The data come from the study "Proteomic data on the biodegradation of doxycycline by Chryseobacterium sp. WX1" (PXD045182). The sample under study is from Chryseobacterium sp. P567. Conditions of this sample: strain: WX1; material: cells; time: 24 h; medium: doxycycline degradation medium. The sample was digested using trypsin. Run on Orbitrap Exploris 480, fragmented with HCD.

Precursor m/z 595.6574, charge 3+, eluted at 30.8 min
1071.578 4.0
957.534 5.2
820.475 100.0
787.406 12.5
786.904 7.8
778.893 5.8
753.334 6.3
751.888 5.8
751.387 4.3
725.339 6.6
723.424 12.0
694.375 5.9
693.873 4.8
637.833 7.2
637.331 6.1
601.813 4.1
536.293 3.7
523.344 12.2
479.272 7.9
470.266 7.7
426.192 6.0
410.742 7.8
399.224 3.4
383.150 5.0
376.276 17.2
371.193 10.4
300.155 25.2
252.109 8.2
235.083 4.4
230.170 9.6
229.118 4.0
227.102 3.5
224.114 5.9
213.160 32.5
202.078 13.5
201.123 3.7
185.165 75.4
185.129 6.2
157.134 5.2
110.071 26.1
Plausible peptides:
* VLADLAMNHPEAFK[+229.1629] (99%)
Molecular formula: C78[13C]4H130N19[15N]O22S; Monoisotopic mass: 1783.9494 Da; Precursor mass error: +0.6 ppm; Explained intensity: 92%; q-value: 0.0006; Residues whose order the peaks leave open: V1-L2, E11-A12
Peak identities: 376.276 = y1; 523.344 = y2; 723.424 = y4; 820.475 = y5; 410.742 = y5++; 957.534 = y6; 479.272 = y6++; 1071.578 = y7; 536.293 = y7++; 601.813 = y8++; 637.331 = y9++; 693.873 = y10++; 751.387 = y11++; 786.904 = y12++; 213.160 = b2; 399.224 = b4; 470.266 = y6-H2O++; 185.165 = a2; 157.134 = internal LA-CO; 185.129 = internal LA; 201.123 = internal DL-CO; 224.114 = internal NH-CO; 227.102 = internal PE; 229.118 = internal DL; 252.109 = internal NH; 300.155 = internal LAD; 371.193 = internal ADLA; 383.150 = internal MNH; 110.071 = Imm-H; 230.170 = whole tag; 637.833 = y9++ 13C; 694.375 = y10++ 13C; 751.888 = y11++ 13C; 787.406 = y12++ 13C